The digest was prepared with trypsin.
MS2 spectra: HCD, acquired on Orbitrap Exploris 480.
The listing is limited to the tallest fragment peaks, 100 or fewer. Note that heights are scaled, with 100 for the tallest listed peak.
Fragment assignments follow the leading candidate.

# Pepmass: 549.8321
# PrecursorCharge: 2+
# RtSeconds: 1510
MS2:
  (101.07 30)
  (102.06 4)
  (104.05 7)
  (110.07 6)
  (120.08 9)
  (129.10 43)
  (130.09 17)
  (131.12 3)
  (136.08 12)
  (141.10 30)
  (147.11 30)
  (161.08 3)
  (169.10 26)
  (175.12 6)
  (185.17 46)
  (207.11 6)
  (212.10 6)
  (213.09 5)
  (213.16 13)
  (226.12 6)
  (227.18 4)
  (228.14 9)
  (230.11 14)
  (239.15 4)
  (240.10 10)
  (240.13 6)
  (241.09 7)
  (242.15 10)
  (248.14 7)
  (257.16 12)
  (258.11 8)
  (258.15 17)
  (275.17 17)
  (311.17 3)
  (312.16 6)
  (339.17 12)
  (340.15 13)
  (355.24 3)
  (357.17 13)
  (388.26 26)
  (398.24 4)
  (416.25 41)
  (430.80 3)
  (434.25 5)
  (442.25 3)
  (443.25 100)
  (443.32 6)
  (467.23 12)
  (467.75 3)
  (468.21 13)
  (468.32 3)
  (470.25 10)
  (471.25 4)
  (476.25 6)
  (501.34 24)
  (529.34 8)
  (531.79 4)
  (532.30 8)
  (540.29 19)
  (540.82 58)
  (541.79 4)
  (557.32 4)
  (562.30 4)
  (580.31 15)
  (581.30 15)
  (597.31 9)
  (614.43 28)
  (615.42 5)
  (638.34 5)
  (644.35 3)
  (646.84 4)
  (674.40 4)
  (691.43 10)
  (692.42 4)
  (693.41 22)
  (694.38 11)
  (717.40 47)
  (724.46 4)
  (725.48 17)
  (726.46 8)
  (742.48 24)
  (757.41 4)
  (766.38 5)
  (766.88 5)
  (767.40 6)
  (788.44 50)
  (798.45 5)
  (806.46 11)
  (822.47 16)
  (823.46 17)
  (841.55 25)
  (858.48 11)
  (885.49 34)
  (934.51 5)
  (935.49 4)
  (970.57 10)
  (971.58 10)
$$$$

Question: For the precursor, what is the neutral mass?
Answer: 1097.650 Da, from (m/z − 1.00728) × 2.

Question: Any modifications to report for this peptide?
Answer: No, none.

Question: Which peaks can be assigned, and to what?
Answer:
* 101.07 = a1
* 102.06 = imm. E
* 129.10 = y1-H2O
* 130.09 = y1-NH3
* 147.11 = y1
* 230.11 = a2
* 240.10 = b2-H2O
* 241.09 = b2-NH3
* 257.16 = y2-H2O
* 258.11 = b2
* 258.15 = y2-NH3
* 275.17 = y2
* 339.17 = b3-H2O
* 340.15 = b3-NH3
* 388.26 = y3
* 467.23 = b4-H2O
* 468.21 = b4-NH3
* 501.34 = y4
* 540.82 = precursor-H2O^2
* 580.31 = b5-H2O
* 614.43 = y5
* 694.38 = b6-NH3
* 742.48 = y6
* 841.55 = y7

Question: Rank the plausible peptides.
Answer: QEVQLILQK
Chance of being right: 99%

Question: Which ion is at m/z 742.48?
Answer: m/z 742.48 is y6: the last 6 residues (QLILQK), charge 1+.

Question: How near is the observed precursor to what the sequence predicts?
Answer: Referenced to the computed m/z of 549.8295, the error is +4.7 ppm.

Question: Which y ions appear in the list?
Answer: y1, y2, y3, y4, y5, y6 and y7.

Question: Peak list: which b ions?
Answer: b2.